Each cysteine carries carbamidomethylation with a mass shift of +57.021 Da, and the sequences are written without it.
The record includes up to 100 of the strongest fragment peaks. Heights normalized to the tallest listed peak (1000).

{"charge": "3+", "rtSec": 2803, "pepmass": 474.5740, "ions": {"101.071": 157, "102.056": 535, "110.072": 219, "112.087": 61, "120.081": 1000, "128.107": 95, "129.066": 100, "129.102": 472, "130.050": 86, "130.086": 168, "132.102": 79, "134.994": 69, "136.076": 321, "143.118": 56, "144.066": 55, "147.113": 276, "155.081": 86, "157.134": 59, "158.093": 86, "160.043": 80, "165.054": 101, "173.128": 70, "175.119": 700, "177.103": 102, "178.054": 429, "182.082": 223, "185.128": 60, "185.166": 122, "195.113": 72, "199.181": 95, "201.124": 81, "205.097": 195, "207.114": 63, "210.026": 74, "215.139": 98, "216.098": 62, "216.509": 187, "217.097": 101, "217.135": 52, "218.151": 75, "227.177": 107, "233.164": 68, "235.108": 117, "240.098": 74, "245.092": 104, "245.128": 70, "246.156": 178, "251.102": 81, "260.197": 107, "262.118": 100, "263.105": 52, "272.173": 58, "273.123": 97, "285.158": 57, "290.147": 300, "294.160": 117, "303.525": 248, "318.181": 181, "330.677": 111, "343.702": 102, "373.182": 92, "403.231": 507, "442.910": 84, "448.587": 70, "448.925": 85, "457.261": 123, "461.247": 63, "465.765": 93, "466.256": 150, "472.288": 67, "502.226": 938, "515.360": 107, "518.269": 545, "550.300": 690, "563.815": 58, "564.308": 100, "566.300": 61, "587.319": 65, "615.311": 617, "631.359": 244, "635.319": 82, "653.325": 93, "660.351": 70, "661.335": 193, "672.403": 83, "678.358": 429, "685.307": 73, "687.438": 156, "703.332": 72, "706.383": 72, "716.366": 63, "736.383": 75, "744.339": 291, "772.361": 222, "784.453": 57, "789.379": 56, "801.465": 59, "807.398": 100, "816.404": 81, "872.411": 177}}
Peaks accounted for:
imm. F 120.08
b_4+ 502.23
y_1+ 175.12
y_4+ 550.30
b_5+ 615.31
imm. E 102.06
y_3+ 403.23
y_5+ 678.36
y_2+ 290.15
y_5-NH3+ 661.34
b_7+ 872.41
imm. Q 101.07
y_5-H2O++ 330.68
y_6+ 807.40
y_2-NH3+ 273.12
b_3+ 373.18
y_1-NH3+ 158.09
y_5-H2O+ 660.35
a_5+ 587.32
imm. R-NH3 112.09
Proposed peptide: SREEIEQFLDR
ID confidence: confident, 99%
Formula: C60H96N18O22; Theoretical neutral mass: 1420.6947 Da; Precursor error: +3.9 ppm; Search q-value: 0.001; Protein: Thioredoxin family protein (KB449_04785, A0ABT6TBQ5); Order taken from the database: S1-E3

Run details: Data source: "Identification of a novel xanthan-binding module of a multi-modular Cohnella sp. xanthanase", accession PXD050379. Biological source: Cohnella sp. Conditions of this sample: strain: 56 VKM B-36720; genome: JAZDQE000000000; material: culture supernatant (secretome); extract: in-gel tryptic digest. Digestion enzyme: trypsin. Mass spectrometer: Q Exactive HF. Fragmentation method: HCD.